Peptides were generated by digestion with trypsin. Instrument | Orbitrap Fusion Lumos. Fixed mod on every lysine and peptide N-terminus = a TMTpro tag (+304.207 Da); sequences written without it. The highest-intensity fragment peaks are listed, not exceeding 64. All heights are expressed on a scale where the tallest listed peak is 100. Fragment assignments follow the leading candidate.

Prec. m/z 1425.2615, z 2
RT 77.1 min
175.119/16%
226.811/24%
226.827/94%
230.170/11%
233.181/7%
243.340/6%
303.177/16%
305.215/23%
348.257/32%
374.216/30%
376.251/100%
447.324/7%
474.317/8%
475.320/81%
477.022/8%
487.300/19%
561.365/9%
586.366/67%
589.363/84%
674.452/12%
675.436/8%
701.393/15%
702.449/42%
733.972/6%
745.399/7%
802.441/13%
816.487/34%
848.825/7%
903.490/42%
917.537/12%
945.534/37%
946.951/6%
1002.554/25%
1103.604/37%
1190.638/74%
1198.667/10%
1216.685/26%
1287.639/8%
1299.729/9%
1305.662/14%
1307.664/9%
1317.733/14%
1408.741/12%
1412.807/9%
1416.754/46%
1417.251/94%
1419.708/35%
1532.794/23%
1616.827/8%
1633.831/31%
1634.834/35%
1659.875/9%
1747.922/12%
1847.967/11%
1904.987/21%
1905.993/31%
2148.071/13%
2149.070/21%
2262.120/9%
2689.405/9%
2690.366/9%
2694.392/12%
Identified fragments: 175.119 (y1), 303.177 (y2), 374.216 (y3), 487.300 (y4), 586.366 (y5), 701.393 (y6), 802.441 (y7), 903.490 (y8), 1190.638 (y11), 1305.662 (y12), 1419.708 (y13), 1532.794 (y14), 1633.831 (y15), 1904.987 (y18), 2148.071 (y20), 376.251 (b1), 475.320 (b2), 589.363 (b3), 702.449 (b4), 816.487 (b5), 945.534 (b6), 1002.554 (b7), 1103.604 (b8), 1216.685 (b9), 1317.733 (b10), 1659.875 (b13), 1847.967 (b15), 1616.827 (y15-NH3), 1198.667 (b9-H2O), 1299.729 (b10-H2O), 1412.807 (b11-H2O), 348.257 (a1), 447.324 (a2), 561.365 (a3), 674.452 (a4), 917.537 (a6), 1416.754 (p-NH3 2+), 305.215 (intact tag), 1417.251 (p-NH3 2+ 13C), 1634.834 (y15 13C), 1905.993 (y18 13C), 2149.070 (y20 13C)
Putative IDs:
* AVNLNEGTLTLNDSTVTTDVIAQR: very high, 99%
Mods: only the fixed ones
Elemental formula: C114[13C]7H206N32[15N]2O44
Theoretical neutral mass: 2848.5103 Da
Precursor mass error: -0.6 ppm
Intensity explained: 82%
Bond coverage: 22 of 23
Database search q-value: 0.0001
Residues the ladder does not order: S14-T15